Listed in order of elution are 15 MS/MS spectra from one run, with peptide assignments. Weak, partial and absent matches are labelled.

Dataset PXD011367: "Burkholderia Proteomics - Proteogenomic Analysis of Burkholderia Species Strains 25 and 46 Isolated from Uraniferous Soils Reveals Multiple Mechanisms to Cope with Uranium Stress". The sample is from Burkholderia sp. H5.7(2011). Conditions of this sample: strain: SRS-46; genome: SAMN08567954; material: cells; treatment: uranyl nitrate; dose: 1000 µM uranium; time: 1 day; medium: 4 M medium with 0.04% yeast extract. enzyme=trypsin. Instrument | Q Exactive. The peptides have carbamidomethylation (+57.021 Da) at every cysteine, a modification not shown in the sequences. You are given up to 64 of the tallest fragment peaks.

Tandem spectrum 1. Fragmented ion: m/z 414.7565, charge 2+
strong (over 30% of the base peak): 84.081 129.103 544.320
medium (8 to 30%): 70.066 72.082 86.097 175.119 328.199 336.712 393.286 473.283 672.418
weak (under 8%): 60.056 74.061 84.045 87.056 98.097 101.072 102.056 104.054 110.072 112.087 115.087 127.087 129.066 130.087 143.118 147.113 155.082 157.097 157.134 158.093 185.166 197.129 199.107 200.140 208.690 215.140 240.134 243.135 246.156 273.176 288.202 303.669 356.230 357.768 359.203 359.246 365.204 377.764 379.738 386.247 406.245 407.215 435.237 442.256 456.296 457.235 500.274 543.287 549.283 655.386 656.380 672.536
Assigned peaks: 175.119: y1 +R | 246.156: y2 +A | 473.283: y4 +NL | 544.320: y5 +A | 672.418: y6 +K | 336.712: y6^2 | 386.247: y7^2 +V | 157.097: b2 +GV | 356.230: b4 +KA | 158.093: y1-NH3 | 655.386: y6-NH3 | 328.199: y6-NH3^2 | 129.103: a2 | 406.245: precursor-NH3^2 | 200.140: int KA | 72.082: imm(V) | 84.081: imm(K-NH3) | 86.097: imm(L/I) | 87.056: imm(N) | 112.087: imm(R-NH3)
Suggested sequence: GVKANLAR
Confidence: firm, 98%
Neutral mass: 827.498 Da

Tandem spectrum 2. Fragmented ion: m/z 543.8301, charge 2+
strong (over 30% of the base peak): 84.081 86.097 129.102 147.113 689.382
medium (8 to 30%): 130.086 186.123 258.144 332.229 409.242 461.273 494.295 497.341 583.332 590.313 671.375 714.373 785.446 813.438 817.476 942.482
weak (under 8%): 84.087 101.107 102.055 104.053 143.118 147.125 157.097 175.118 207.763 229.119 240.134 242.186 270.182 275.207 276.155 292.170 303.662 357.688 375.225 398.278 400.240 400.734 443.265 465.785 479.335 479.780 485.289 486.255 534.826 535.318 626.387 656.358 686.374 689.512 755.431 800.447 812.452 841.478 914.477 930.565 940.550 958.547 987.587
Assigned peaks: 147.113: y1 +K | 275.207: y2 +K | 332.229: y3 +G | 461.273: y4 +E | 590.313: y5 +E | 689.382: y6 +V | 817.476: y7 +K | 409.242: y7^2 | 930.565: y8 +I | 465.785: y8^2 | 987.587: y9 +G | 494.295: y9^2 | 157.097: b2 +VG | 270.182: b3 +I | 398.278: b4 +K | 497.341: b5 +V | 626.387: b6 +E | 755.431: b7 +E | 812.452: b8 +G | 940.550: b9 +K | 130.086: y1-NH3 | 443.265: y4-H2O | 671.375: y6-H2O | 800.447: y7-NH3 | 400.240: y7-H2O^2 | 400.734: y7-NH3^2 | 485.289: y9-H2O^2 | 479.335: b5-H2O | 129.102: a2 | 242.186: a3 | 534.826: precursor-H2O^2 | 535.318: precursor-NH3^2 | 186.123: int GK | 229.119: int VE | 486.255: int KVEE | 84.081: imm(K-NH3) | 86.097: imm(L/I) | 101.107: imm(K) | 102.055: imm(E)
Suggested sequence: VGIKVEEGKK
Confidence: firm, 99%
Neutral mass: 1085.646 Da
Likely also present: IRNAQMVEK/2 at m/z 544.80, with 276.155: y2 | 375.225: y3 | 583.332: b5 | 714.373: b6 | 813.438: b7 | 942.482: b8

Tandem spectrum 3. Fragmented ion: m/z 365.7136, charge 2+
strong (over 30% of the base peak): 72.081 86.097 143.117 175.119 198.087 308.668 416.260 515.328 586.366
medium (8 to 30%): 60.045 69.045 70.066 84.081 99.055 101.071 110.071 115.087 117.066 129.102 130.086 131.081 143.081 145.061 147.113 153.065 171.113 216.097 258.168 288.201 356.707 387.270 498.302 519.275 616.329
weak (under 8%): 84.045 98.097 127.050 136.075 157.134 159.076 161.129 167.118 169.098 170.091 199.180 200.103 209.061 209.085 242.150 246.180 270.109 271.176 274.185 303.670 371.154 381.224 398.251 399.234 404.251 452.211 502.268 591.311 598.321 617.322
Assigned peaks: 175.119: y1 +R | 288.201: y2 +I | 416.260: y3 +Q | 515.328: y4 +V | 258.168: y4^2 | 586.366: y5 +A | 145.061: b2 +GS | 216.097: b3 +A | 271.176: y2-NH3 | 398.251: y3-H2O | 399.234: y3-NH3 | 498.302: y4-NH3 | 127.050: b2-H2O | 198.087: b3-H2O | 117.066: a2 | 356.707: precursor-H2O^2 | 131.081: int SA-CO | 143.117: int AV-CO | 159.076: int SA | 171.113: int AV | 242.150: int QI | 60.045: imm(S) | 72.081: imm(V) | 84.045: imm(Q-NH3) | 86.097: imm(L/I) | 101.071: imm(Q)
Suggested sequence: GSAVQIR
Confidence: good, 85%
Neutral mass: 729.413 Da

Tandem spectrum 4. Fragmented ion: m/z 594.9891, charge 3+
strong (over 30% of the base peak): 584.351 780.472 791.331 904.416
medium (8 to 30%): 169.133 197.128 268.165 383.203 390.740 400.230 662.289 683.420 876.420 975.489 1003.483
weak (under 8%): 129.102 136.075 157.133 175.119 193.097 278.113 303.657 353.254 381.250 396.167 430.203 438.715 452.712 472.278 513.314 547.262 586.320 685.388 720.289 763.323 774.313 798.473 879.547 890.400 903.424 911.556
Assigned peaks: 175.119: y1 +R | 400.230: y3 +PQ | 513.314: y4 +I | 584.351: y5 +A | 683.420: y6 +V | 780.472: y7 +P | 390.740: y7^2 | 879.547: y8 +V | 547.262: b5 | 662.289: b6 +D | 791.331: b7 +E | 396.167: b7^2 | 904.416: b8 +I | 452.712: b8^2 | 1003.483: b9 +V | 383.203: y3-NH3 | 876.420: a8 | 975.489: a9 | 169.133: int VP-CO | 197.128: int VP | 268.165: int PVA | 381.250: int PVAI
Suggested sequence: AGRFDDEIVPVAIPQR
Confidence: firm, 99%
Neutral mass: 1781.945 Da

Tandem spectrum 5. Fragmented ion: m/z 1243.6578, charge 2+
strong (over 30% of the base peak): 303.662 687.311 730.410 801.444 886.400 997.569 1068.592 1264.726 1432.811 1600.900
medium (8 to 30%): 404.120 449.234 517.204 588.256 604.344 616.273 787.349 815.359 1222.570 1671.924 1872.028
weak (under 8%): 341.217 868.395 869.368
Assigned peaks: 1600.900: y16 | 1671.924: y17 +A | 404.120: b4 | 517.204: b5 +L | 616.273: b6 +V | 687.311: b7 +A | 815.359: b8 +Q | 886.400: b9 +A | 1068.592: y22-H2O^2 | 868.395: b9-H2O | 869.368: b9-NH3 | 341.217: int GALV
Suggested sequence: CDGALVAQAPQPPVAPVAPAITSQK
Confidence: good, 90%
Neutral mass: 2485.301 Da

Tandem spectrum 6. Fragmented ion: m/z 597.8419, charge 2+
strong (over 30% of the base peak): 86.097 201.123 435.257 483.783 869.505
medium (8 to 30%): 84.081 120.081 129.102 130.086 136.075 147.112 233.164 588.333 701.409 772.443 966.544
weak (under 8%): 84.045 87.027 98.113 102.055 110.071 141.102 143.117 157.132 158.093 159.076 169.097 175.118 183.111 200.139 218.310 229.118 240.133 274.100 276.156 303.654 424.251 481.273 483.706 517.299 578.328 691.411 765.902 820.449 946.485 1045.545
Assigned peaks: nothing assigned
Suggested sequence: unidentified
Neutral mass: 1193.669 Da

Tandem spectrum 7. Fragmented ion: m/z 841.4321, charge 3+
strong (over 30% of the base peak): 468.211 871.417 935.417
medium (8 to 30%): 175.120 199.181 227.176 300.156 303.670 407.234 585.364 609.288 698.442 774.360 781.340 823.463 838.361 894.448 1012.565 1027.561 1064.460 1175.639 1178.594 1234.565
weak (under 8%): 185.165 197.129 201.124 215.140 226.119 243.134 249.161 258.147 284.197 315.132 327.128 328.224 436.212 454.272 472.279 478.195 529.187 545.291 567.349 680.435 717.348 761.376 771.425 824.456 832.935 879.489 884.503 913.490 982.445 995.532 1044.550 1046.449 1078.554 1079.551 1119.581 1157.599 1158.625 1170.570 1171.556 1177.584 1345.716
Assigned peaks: 407.234: y3 +M[+15.9949]LK | 227.176: b2 +IL | 328.224: b3 +T | 472.279: b5 +SG | 585.364: b6 +L | 698.442: b7 +L | 884.503: b9 +GE | 1012.565: b10 +Q | 1175.639: b11 +Y | 454.272: b5-H2O | 567.349: b6-H2O | 680.435: b7-H2O | 995.532: b10-NH3 | 1157.599: b11-H2O | 1158.625: b11-NH3 | 199.181: a2 | 258.147: int SGL | 284.197: int GLL | 300.156: int LGE | 315.132: int GEQ | 327.128: int PGGD | 478.195: int GEQY
Suggested sequence: ILTSGLLGEQYVGLEPGGDSEM[+15.9949]LK
Confidence: good, 90%
Neutral mass: 2521.274 Da

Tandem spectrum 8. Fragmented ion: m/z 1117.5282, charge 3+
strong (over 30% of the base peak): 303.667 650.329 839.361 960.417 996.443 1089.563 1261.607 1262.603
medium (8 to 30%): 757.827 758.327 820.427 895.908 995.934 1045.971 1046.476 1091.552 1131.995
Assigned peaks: 650.329: y6 | 820.427: y8 +GL | 1089.563: y11 +PAT | 1261.607: y13 +GD | 757.827: b15^2 | 839.361: b16^2 +Y | 895.908: b17^2 +L | 960.417: b18^2 +E | 995.934: b19^2 +A | 758.327: b15^2 iso1 | 996.443: b19^2 iso1 | 1262.603: y13 iso1
Suggested sequence: STAEGETGHAHGHLEYLEAVGDPATGLPFGSSR
Confidence: good, 90%
Neutral mass: 3349.563 Da

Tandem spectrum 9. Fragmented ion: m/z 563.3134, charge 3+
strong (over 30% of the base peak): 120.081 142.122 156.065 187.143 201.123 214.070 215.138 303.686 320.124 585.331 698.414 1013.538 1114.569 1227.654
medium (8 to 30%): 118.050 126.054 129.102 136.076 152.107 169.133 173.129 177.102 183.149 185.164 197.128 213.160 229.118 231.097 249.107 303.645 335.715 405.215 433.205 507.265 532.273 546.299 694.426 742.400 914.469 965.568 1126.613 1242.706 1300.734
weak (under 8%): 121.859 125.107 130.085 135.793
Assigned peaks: nothing assigned
Suggested sequence: unknown
Neutral mass: 1686.918 Da

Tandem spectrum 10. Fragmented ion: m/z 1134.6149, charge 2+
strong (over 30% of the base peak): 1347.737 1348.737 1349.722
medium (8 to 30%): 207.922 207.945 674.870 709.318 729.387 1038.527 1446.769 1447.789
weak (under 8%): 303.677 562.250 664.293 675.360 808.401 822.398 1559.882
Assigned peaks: 729.387: y6 | 1038.527: y9 +TAH | 1347.737: y12 +PVL | 1559.882: y14 +IV | 709.318: b6 | 822.398: b7 +I | 1348.737: y12 iso1
Suggested sequence: FFDDALIVPVLTAHPTEVQR
Confidence: good, 90%
Neutral mass: 2267.215 Da

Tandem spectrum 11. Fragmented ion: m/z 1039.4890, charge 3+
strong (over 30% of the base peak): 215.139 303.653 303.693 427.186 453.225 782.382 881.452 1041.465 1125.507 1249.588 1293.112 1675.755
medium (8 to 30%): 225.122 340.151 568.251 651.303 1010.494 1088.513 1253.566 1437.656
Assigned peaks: 453.225: y3 +FMR | 568.251: y4 +D | 782.382: y6 +TI | 881.452: y7 +V | 1010.494: y8 +E | 1125.507: y9 +D | 1675.755: y15 | 1249.588: y22^2 | 1293.112: y23^2 +S | 1437.656: y26^2 +DSS | 225.122: b2-H2O | 340.151: b3-H2O | 215.139: a2
Suggested sequence: EIDSSSPLLYQHASGGTTFDEVTIDFMR
Confidence: good, 90%
Neutral mass: 3115.445 Da

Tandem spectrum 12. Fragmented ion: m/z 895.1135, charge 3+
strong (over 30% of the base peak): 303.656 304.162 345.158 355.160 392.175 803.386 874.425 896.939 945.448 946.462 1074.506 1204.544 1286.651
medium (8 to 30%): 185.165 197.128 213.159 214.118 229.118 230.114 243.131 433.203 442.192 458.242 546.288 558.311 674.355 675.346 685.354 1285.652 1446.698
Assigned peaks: 304.162: y2 +ER | 433.203: y3 +E | 546.288: y4 +I | 803.386: y6 +EQ | 874.425: y7 +A | 1074.506: y9 +EA | 213.159: b2 +IV | 458.242: b4 +MN | 185.165: a2 | 214.118: int NV | 243.131: int LE | 345.158: int VMN | 355.160: int PEQ | 442.192: int QSPE
Suggested sequence: IVMNVQIQSPEQLEEAAEQIEER
Confidence: good, 90%
Neutral mass: 2682.319 Da

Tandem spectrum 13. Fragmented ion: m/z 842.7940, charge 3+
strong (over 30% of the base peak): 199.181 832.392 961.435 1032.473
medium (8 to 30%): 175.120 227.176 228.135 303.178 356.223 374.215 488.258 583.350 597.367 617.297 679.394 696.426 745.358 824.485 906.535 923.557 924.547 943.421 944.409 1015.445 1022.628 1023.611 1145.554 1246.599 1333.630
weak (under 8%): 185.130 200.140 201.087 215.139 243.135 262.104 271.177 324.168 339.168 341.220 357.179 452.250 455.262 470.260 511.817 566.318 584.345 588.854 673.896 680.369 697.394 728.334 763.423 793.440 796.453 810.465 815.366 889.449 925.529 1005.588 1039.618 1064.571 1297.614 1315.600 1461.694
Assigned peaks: nothing assigned
Suggested sequence: unidentified
Neutral mass: 2525.360 Da

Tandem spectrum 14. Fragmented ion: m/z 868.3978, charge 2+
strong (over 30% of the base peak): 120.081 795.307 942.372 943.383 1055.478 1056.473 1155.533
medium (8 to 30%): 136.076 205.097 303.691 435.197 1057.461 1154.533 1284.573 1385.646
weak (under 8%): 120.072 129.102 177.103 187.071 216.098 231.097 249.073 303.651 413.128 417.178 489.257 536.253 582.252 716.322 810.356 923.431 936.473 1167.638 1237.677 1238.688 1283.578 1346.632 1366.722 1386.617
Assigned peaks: nothing assigned
Suggested sequence: unidentified
Neutral mass: 1734.781 Da

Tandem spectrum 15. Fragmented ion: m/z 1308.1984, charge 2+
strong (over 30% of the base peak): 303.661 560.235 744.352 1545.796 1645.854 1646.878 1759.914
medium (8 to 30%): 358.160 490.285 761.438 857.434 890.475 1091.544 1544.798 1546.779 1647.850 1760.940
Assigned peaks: 490.285: y4 | 761.438: y7 +TGL | 890.475: y8 +E | 1544.798: y15 | 1645.854: y16 +T | 560.235: b5 | 744.352: b7 +IA | 857.434: b8 +I | 358.160: int LED
Suggested sequence: AMLEDIAILTGGQVIAEETGLTLEK
Confidence: good, 90%
Neutral mass: 2614.382 Da